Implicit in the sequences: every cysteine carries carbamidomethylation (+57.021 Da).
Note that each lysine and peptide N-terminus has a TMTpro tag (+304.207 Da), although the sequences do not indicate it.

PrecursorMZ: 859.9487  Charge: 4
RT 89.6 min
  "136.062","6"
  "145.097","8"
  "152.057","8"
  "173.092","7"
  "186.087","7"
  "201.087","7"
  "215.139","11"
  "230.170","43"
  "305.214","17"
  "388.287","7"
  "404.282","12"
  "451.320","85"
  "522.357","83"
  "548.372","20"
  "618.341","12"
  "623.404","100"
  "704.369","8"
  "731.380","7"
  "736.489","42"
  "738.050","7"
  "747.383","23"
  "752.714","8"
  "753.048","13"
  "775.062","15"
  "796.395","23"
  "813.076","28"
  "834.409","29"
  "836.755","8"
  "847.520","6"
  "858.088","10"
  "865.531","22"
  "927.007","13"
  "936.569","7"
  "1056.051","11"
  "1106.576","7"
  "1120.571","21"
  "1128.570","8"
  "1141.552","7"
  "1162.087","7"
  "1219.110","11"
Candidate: VKEMNERLEDEEEM[+15.9949]NAELTAK, probability 99%
Chemical formula: C126[13C]21H245N31[15N]6O51S2 | Mass error: -0.8 ppm | Stretches of unproven order: K2-D10
Peaks accounted for:
  "136.062","6" = n/a
  "145.097","8" = internal TA-CO
  "152.057","8" = n/a
  "173.092","7" = internal TA
  "186.087","7" = internal NA
  "201.087","7" = internal AE
  "215.139","11" = internal LT
  "230.170","43" = n/a
  "305.214","17" = whole tag
  "388.287","7" = n/a
  "404.282","12" = b1
  "451.320","85" = y1
  "522.357","83" = y2
  "548.372","20" = n/a
  "618.341","12" = b10+++
  "623.404","100" = y3
  "704.369","8" = b12+++
  "731.380","7" = n/a
  "736.489","42" = y4
  "738.050","7" = n/a
  "747.383","23" = b13+++
  "752.714","8" = n/a
  "753.048","13" = n/a
  "775.062","15" = n/a
  "796.395","23" = b14+++
  "813.076","28" = n/a
  "834.409","29" = b15+++
  "836.755","8" = n/a
  "847.520","6" = y5-H2O
  "858.088","10" = b16+++
  "865.531","22" = y5
  "927.007","13" = b10++
  "936.569","7" = y6
  "1056.051","11" = b12++
  "1106.576","7" = n/a
  "1120.571","21" = b13++
  "1128.570","8" = n/a
  "1141.552","7" = n/a
  "1162.087","7" = n/a
  "1219.110","11" = n/a

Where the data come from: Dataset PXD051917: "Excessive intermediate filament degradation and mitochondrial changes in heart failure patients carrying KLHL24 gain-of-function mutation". Sample organism: Homo sapiens. Cardiomyocytes were lysed in SDS, reduced, alkylated, digested with trypsin, labelled with TMTpro, pooled and split into 20 high-pH fractions. FFPE heart tissue was digested label-free. Both were run on nanoLC C18 with Orbitrap Exploris 480 DDA. Peptides were generated by digestion with trypsin. Data were collected with HCD fragmentation on Orbitrap Exploris 480.